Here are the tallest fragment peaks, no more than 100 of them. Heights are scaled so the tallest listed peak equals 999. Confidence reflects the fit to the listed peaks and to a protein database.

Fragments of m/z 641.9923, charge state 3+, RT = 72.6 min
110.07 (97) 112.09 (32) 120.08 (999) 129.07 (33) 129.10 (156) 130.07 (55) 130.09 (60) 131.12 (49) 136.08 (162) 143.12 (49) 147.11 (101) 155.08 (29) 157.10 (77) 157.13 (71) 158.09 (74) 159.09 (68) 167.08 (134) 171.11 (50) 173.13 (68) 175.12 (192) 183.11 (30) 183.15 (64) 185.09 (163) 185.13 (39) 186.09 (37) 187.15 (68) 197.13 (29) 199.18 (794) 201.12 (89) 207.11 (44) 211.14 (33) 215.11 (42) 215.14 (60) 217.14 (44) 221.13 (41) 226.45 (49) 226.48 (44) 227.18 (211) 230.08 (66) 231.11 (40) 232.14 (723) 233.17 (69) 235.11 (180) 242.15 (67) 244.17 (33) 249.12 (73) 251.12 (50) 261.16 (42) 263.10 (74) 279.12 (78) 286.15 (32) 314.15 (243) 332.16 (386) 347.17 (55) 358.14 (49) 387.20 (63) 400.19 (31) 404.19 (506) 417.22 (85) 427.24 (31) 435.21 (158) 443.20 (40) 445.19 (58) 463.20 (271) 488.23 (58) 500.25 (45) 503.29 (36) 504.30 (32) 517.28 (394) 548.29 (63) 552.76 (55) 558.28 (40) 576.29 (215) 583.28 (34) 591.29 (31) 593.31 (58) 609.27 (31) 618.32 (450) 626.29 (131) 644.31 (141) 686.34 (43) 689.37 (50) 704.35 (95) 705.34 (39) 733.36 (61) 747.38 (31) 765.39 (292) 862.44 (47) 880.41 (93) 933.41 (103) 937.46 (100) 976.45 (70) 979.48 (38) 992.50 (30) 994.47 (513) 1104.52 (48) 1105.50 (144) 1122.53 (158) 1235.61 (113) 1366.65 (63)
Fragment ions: {"y1 +R": 175.12, "y2 +G": 232.14, "y3 +D": 347.17, "y4 +G": 404.19, "y5 +L": 517.28, "y6 +T": 618.32, "y7 +F": 765.39, "y8 +D": 880.41, "y10 +GG": 994.47, "y11 +Q": 1122.53, "y12 +L": 1235.61, "y13 +M": 1366.65, "b2 +II": 227.18, "b6": 689.37, "y1-NH3": 158.09, "y2-NH3": 215.11, "y5-NH3": 500.25, "y7-H2O": 747.38, "y10-H2O": 976.45, "y11-H2O": 1104.52, "y11-NH3": 1105.50, "y11-H2O^2": 552.76, "a2": 199.18, "internal-LG-CO": 143.12, "internal-PS-CO": 157.10, "internal-PS-H2O": 167.08, "internal-LG": 171.11, "internal-IP-CO": 183.15, "internal-PS": 185.09, "internal-TL-CO": 187.15, "internal-TL-H2O": 197.13, "internal-SF-CO": 207.11, "internal-IP": 211.14, "internal-TL": 215.14, "internal-FT-CO": 221.13, "internal-GGD": 230.08, "internal-FT-H2O": 231.11, "internal-SF": 235.11, "internal-LQ": 242.15, "internal-FT": 249.12, "internal-FM-CO": 251.12, "internal-DF": 263.10, "internal-FM": 279.12, "internal-PSF-H2O": 314.15, "internal-PSF": 332.16, "internal-QGGD": 358.14, "internal-PSFM": 463.20, "internal-PSFML": 576.29, "internal-PSFMLQ": 704.35, "Imm-R-NH3": 112.09, "Imm-F": 120.08}
Candidate sequences: {"IIPSFMLQGGDFTLGDGR": "70%", "IIPSFMIQGGDFTLGDGR": "30%"}
I/L variants: identical fragment masses.

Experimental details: Cleavage enzyme: trypsin. Method used for fragmentation: HCD.